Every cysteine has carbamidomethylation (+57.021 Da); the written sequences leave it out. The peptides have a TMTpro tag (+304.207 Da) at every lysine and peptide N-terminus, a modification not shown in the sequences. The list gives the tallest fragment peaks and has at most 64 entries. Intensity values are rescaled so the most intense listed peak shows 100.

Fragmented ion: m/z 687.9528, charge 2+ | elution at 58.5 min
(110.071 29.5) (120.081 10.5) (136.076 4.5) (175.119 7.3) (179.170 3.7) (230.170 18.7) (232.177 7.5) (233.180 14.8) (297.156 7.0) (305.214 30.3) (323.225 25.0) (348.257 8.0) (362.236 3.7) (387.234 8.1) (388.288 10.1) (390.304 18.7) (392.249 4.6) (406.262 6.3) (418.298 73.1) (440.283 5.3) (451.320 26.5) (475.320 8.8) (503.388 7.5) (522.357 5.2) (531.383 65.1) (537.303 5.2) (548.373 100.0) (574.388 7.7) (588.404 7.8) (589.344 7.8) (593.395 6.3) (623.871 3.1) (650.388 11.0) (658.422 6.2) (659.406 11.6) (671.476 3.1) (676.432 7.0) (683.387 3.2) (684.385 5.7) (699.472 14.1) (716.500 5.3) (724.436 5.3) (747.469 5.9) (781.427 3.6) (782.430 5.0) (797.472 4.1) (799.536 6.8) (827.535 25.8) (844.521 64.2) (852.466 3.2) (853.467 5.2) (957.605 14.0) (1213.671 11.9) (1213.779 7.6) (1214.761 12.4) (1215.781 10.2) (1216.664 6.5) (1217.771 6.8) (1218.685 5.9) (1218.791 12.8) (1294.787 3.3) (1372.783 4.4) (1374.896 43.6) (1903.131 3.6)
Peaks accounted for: int. PAQ (297.156) | tag ion (305.214) | a1 (390.304) | b1 (418.298) | y1 (451.320) | a2 (503.388) | b2 (531.383) | y2 (548.373) | y3-H2O (658.422) | y3-NH3 (659.406) | a4 (671.476) | y3 (676.432) | b4 (699.472) | y4 (747.469) | a5 (799.536) | b5 (827.535) | y5 (844.521) | y6 (957.605) | precursor (1374.896)
Match: LLPAQPK
Probability: 0.99
Formula: C52[13C]14H113N11[15N]4O15
Error: +1.4 ppm
Bond coverage: 6 of 6
Order taken from the database: none

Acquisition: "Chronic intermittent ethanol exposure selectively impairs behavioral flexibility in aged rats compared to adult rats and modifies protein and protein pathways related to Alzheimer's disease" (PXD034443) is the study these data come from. The biological source of the sample is Rattus norvegicus. Sample conditions: material: hippocampus; time: aged (70 weeks old at start); tmt mix: ethanol gavage and water gavage rats; fraction: 19. Enzyme: trypsin. Measurements were performed with Q Exactive HF as the instrument.